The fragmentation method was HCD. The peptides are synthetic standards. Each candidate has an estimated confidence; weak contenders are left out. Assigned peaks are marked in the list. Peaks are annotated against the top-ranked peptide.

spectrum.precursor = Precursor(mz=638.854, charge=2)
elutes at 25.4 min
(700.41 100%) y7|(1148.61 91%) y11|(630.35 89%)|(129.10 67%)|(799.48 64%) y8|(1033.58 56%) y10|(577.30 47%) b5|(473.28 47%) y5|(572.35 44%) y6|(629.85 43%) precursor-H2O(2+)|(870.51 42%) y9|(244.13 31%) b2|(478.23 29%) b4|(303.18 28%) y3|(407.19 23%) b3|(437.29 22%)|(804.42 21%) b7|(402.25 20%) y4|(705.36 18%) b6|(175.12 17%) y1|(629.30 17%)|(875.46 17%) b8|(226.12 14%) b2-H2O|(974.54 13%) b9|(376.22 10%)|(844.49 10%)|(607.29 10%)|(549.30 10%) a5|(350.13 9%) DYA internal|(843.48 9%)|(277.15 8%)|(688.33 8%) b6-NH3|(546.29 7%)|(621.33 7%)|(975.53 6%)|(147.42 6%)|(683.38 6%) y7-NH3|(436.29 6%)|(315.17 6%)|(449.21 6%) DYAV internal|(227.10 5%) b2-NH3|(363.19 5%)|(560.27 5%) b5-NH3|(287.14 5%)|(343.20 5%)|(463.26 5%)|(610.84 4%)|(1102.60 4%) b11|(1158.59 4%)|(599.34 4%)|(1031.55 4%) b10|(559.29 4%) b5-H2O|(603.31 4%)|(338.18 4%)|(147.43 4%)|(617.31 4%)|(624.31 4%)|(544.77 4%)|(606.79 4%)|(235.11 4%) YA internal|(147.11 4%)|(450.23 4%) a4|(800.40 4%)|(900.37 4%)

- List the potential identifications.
  1) KDYAVQVAVGAR, 0.99

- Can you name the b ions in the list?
  b2, b3, b4, b5, b6, b7, b8, b9, b10 and b11.

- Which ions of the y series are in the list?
  y1, y3, y4, y5, y6, y7, y8, y9, y10 and y11.